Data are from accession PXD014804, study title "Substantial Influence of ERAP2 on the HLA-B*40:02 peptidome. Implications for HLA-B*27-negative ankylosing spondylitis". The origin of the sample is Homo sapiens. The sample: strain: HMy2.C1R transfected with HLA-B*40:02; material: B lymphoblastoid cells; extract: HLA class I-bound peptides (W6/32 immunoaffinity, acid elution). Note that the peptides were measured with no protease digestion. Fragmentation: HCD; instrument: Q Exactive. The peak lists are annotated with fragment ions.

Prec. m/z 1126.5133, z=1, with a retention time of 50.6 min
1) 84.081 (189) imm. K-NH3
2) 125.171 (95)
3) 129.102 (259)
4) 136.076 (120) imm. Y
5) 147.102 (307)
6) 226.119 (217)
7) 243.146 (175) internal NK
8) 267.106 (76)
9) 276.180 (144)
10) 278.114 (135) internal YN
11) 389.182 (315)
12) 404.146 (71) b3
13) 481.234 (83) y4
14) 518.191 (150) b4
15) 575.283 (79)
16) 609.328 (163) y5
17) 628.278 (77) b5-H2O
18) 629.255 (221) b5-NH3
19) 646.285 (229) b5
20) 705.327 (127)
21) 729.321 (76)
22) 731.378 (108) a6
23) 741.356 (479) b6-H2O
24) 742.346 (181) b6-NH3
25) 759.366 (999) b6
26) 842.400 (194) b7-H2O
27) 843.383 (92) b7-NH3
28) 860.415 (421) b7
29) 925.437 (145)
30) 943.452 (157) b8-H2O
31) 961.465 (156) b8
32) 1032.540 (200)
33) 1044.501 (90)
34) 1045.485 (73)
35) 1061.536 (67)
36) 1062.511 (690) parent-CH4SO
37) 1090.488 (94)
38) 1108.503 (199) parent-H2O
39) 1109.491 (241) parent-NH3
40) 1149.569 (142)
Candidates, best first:
- [Gln->pyro-Glu]-QEYNKLTTM[Oxidation] [0.99]
Modified residues: cyclisation to pyroglutamate on the N-terminus and oxidation on M9 | Precursor mass error: +4.3 ppm | Cleavages seen: 6 of 8 | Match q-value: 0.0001 | Stretches of unproven order: Q1-Y3